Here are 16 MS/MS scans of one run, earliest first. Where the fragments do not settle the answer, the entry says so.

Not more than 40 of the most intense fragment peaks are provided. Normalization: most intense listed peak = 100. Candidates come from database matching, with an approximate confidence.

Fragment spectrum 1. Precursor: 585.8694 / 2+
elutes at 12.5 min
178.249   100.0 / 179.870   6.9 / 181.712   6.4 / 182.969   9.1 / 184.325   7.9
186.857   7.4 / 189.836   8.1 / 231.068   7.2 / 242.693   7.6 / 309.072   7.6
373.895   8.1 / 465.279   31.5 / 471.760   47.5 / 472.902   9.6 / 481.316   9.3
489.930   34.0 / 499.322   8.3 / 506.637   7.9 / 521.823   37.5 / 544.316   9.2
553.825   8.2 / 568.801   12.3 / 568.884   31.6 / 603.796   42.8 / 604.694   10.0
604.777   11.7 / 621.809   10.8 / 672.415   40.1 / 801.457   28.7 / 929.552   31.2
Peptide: KLKEKQIQR
Probability: 0.99
What each peak is:
- 672.415: y5
- 521.823: y8++
- 465.279: y7++
- 929.552: y7
- 801.457: y6
- 481.316: b4-H2O
- 544.316: y4
- 499.322: b4

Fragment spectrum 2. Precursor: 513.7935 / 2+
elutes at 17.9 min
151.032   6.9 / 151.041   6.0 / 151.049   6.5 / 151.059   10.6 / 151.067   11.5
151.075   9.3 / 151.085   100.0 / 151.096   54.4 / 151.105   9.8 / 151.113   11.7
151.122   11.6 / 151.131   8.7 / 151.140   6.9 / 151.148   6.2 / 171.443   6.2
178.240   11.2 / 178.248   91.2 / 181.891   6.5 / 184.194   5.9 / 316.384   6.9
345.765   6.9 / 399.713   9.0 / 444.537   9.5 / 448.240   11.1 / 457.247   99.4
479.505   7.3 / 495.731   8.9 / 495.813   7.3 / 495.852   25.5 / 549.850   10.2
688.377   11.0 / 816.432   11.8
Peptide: no reliable match

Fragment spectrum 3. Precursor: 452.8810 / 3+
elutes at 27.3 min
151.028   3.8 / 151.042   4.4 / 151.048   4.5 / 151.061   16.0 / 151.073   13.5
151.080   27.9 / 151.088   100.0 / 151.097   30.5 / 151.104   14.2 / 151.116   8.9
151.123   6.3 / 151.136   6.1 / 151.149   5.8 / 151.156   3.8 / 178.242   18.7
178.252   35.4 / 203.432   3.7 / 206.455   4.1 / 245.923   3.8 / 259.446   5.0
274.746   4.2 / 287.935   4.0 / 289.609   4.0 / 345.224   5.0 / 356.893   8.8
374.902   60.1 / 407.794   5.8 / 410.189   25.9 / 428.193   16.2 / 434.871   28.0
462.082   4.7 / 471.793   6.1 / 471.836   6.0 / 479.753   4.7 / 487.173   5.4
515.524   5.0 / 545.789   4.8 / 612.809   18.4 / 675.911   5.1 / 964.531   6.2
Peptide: no reliable match

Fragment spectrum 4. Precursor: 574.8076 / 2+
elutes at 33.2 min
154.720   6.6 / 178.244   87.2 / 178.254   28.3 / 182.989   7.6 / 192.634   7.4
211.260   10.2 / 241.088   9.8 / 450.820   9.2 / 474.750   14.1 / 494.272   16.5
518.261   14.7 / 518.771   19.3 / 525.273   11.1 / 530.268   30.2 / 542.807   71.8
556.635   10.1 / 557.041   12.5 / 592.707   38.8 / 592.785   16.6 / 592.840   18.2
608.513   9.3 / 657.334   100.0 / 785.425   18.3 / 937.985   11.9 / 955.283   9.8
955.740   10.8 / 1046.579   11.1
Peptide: unidentified

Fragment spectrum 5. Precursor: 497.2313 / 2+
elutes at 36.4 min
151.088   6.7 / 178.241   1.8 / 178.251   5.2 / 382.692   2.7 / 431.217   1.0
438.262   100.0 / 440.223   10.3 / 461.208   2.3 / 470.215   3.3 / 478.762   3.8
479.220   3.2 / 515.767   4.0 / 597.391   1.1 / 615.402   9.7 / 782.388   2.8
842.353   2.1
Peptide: no reliable match

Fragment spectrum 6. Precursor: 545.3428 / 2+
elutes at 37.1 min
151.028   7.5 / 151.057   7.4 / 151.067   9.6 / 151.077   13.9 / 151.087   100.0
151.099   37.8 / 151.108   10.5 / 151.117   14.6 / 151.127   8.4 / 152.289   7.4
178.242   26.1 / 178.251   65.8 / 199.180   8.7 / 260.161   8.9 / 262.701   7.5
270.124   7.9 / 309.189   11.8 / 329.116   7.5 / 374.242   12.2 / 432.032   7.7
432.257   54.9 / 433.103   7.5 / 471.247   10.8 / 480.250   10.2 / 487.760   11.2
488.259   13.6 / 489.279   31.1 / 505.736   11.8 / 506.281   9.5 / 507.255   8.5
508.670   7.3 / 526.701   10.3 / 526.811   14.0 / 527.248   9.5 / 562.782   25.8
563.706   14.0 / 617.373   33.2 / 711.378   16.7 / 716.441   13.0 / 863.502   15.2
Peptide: IIFVKSVQR
Probability: 0.90
What each peak is:
- 432.257: y7++
- 617.373: y5
- 489.279: y4
- 863.502: y7
- 716.441: y6
- 374.242: b3
- 309.189: y5++
- 199.180: a2

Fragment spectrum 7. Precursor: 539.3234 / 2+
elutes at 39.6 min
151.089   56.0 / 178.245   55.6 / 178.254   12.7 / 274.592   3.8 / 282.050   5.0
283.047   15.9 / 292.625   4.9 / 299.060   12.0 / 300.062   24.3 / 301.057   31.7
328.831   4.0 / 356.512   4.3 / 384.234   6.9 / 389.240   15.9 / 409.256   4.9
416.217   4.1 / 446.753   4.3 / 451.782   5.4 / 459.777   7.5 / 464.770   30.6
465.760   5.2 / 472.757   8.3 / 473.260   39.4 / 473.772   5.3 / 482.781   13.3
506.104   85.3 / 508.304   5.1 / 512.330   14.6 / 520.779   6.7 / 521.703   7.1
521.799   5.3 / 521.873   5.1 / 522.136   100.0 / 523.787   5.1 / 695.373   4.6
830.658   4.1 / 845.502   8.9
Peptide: no reliable match

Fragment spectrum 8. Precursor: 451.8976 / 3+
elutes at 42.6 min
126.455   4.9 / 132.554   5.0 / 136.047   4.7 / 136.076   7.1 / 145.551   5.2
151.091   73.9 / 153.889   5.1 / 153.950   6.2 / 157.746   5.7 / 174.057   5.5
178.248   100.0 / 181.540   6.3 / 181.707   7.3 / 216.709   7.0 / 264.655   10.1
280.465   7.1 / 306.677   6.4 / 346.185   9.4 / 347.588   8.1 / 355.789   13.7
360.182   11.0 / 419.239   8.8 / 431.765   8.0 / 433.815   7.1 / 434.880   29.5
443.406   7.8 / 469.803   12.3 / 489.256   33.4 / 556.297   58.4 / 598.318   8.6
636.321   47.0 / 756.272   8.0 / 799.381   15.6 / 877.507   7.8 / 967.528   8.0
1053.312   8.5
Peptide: no confident match

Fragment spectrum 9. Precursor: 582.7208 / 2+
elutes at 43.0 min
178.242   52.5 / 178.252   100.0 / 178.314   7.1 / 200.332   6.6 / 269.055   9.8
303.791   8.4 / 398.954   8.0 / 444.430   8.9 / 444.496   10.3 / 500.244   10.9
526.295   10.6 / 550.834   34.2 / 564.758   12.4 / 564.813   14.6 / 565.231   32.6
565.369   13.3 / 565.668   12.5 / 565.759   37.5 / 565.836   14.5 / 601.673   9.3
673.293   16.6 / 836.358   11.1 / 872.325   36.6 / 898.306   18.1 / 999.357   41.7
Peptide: YECDLCGNTF
Probability: 0.80
What each peak is:
- 999.357: b9
- 872.325: y8
- 898.306: b8

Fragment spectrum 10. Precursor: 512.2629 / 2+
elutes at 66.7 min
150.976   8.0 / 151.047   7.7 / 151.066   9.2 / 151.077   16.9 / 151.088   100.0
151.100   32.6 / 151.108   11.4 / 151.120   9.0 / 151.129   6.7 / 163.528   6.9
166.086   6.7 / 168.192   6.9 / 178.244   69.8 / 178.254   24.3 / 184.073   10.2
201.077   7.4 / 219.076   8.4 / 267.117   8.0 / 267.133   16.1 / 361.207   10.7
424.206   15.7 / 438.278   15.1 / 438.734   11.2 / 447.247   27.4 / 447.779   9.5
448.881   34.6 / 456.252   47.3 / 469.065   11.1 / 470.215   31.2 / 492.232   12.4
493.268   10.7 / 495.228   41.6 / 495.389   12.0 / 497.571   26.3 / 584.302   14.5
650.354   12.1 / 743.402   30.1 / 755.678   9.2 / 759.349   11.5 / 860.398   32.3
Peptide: not identified

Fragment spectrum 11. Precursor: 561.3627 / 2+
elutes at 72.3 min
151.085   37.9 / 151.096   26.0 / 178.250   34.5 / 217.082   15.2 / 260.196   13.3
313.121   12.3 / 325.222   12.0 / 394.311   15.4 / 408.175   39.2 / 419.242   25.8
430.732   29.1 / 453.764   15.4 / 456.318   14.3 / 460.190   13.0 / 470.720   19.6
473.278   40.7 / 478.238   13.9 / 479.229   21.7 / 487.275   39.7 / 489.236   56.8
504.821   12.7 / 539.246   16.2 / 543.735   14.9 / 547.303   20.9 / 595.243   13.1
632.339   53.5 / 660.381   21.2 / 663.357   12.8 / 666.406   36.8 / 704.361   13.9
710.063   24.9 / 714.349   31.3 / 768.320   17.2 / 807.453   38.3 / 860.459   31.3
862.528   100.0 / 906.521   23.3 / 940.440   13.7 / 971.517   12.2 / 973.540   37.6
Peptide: no reliable match
Some peaks fit a peptide that may have been co-isolated: SEVFLQRLM [z=2] - b2 217.082, y3 419.242, y4 547.303, y5 660.381, b6 704.361, y6 807.453, b7 860.459, y7 906.521, b8 973.540

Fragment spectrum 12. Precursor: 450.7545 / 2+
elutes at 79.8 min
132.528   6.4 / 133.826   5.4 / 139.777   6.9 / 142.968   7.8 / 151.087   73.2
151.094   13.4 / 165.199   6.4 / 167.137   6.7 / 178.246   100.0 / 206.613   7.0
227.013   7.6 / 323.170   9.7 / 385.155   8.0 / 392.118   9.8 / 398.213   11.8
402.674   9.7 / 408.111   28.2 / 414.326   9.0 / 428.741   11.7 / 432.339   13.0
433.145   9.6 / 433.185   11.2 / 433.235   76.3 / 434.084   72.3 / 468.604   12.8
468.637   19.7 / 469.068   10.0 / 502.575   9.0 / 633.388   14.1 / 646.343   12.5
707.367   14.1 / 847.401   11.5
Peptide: no confident match

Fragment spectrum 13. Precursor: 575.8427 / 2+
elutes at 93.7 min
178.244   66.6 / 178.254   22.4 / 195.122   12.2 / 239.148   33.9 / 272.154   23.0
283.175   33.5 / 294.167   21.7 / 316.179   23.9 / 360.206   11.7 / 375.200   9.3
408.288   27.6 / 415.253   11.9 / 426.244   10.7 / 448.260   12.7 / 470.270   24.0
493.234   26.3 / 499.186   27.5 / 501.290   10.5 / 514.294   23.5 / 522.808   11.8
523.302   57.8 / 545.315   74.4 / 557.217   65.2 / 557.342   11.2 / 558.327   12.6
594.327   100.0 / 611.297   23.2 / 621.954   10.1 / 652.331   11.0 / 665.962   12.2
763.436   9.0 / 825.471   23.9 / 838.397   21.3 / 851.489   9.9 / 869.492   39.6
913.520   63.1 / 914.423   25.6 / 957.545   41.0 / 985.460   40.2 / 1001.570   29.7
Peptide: unassigned

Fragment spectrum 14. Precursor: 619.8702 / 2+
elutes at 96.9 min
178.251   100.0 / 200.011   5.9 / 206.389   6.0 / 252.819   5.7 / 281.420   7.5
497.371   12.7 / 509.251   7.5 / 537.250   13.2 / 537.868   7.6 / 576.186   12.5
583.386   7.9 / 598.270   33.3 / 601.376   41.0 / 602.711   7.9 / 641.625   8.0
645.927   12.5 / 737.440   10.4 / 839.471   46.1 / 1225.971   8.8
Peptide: unidentified

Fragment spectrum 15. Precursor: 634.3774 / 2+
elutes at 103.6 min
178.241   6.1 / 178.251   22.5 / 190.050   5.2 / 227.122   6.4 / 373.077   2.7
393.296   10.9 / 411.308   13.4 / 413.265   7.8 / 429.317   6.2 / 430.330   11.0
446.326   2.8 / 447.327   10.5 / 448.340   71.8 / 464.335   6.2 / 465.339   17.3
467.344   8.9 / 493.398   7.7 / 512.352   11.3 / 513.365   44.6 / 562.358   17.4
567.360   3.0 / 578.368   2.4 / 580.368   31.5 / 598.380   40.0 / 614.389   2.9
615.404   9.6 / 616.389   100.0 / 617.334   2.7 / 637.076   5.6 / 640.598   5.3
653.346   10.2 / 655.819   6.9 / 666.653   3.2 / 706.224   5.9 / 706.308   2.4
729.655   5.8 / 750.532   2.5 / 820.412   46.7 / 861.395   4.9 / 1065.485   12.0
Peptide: no confident match

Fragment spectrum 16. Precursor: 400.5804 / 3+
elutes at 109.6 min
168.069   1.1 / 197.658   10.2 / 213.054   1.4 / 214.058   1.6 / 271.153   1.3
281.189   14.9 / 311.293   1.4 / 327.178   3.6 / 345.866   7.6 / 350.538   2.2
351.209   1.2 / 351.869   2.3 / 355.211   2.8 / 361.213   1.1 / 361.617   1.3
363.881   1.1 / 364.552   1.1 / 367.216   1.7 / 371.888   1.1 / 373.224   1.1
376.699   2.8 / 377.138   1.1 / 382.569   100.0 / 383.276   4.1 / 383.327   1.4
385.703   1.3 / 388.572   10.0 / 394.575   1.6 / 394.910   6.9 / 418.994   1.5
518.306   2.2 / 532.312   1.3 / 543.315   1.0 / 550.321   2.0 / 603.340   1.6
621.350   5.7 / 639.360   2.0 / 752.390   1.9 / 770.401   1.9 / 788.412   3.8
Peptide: no reliable match

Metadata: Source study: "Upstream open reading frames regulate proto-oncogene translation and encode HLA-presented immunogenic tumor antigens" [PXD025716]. Sample species: Homo sapiens. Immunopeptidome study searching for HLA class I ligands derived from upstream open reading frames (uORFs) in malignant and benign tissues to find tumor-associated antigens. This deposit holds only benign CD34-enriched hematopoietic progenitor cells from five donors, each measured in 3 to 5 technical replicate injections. Sample details: material: CD34-enriched hematopoietic progenitor cells from mobilized blood; clinical group: benign (no hematological malignancy); extract: HLA class I peptides (W6/32 immunoaffinity); method: nano-LC-MS/MS, Orbitrap Fusion Lumos, CID, positive. Digestion protocol: none (no protease). Dissociation method: CID.